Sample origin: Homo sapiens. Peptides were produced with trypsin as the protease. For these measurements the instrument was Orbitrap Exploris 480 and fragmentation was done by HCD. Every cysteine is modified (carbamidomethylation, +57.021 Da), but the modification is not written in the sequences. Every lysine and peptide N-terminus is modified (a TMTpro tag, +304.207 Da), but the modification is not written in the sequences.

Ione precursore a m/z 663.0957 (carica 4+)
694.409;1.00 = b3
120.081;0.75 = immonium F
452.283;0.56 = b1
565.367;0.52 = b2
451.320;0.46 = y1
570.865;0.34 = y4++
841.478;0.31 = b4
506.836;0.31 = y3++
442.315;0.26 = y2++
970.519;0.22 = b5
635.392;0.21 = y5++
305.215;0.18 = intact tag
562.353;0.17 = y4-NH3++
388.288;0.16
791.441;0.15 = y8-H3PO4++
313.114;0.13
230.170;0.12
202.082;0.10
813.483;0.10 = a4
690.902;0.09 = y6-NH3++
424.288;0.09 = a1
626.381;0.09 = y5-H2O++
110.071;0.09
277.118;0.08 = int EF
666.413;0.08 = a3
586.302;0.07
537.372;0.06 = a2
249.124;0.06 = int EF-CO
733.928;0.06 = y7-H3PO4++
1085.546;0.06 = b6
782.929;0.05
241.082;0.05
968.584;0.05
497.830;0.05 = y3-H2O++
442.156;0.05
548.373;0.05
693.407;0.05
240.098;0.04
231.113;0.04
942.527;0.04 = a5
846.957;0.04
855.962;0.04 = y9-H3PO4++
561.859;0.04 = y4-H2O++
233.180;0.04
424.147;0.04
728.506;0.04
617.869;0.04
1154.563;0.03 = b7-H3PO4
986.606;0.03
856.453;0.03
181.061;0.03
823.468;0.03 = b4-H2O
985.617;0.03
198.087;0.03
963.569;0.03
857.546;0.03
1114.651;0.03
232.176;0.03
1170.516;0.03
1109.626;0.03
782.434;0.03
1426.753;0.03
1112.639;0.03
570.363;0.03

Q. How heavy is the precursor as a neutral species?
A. Using (m/z − 1.00728) × 4, the mass is 2648.354 Da.

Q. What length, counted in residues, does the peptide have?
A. 13 residues long.

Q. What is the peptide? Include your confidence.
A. FIEFEDS[Phospho]QEQEKK (almost certain, 99%)

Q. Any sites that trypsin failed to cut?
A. 1 (after K12).

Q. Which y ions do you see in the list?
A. y1, y2, y3, y4 and y5.